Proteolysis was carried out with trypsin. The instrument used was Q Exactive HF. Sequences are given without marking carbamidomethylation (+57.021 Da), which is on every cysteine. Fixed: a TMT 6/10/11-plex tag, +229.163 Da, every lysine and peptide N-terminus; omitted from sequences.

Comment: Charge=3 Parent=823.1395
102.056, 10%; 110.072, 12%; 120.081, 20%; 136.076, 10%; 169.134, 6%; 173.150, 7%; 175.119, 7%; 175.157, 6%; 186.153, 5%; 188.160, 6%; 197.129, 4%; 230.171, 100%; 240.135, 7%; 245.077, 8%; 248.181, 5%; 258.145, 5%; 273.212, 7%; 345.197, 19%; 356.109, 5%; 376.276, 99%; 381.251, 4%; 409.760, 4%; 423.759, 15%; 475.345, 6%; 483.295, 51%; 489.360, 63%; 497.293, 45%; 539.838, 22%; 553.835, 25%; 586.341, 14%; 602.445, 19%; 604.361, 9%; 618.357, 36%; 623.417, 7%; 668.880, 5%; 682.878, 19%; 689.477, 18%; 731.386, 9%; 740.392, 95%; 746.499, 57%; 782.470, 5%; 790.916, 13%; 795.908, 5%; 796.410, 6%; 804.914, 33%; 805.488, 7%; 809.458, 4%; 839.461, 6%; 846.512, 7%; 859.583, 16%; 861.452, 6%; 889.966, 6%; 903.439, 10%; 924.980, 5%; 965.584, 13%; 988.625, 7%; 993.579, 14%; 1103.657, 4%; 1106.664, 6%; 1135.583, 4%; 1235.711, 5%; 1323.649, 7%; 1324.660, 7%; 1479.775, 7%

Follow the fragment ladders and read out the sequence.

The uncharged mass of the precursor at m/z 823.1395 (3+) is 2466.397 Da.

y series, read from the C-terminus, starting from water plus a proton (19.018):
y1 376.276: +357.258 = K(+229.16)
y2 489.360: +113.084 = L/I
y3 602.445: +113.085 = L/I
y4 689.477: +87.032 = S
y5 746.499: +57.022 = G
y6 859.583: +113.084 = L/I
y7 988.625: +129.042 = E
y8 1103.657: +115.032 = D
The last y ion falls 1363.75 short of MH+, which corresponds to an open gap

b ions: N-terminus first, starting mass one proton (1.007):
b1 345.197: +344.190 = D with the terminal +229.16
b? 846.512: +501.315 = an open gap
b? 993.579: +147.067 = F
b? 1106.664: +113.085 = L/I
b? 1235.711: +129.047 = E
b? 1479.775: +244.064 = maybe D + E; order not shown

Given the precursor mass, the b ion at 1235.711 and the y ion at 1103.657 break bonds that are 129.04 apart: E

The steps fix D[501.315 Da]FLEEDELGSLLK, where a mass stands for residues that they leave open. L is written for L/I.

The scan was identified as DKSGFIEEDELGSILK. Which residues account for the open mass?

Gap 501.315 -> K[+229.1629]SG (501.311)
The peptide's calculated mass is 2466.383 Da.

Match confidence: 0.99
What each peak is: immonium E (102.056); immonium F (120.081); tag ion (230.171); int LGS-18 (240.135); int ED (245.077); int LGS (258.145); b1 (345.197); y1 (376.276); b4^2 (423.759); y2 (489.360); b5^2 (497.293); b6^2 (553.835); y3 (602.445); b7^2 (618.357); b8^2 (682.878); y4 (689.477); b9-18^2 (731.386); b9^2 (740.392); y5 (746.499); b10-18^2 (795.908); b10-18^2 M+1 (796.410); b10^2 (804.914); b4 (846.512); y6 (859.583); b11^2 (861.452); b12^2 (889.966); a5 (965.584); y7 (988.625); b5 (993.579); y8 (1103.657); b6 (1106.664); b7 (1235.711); b9 (1479.775)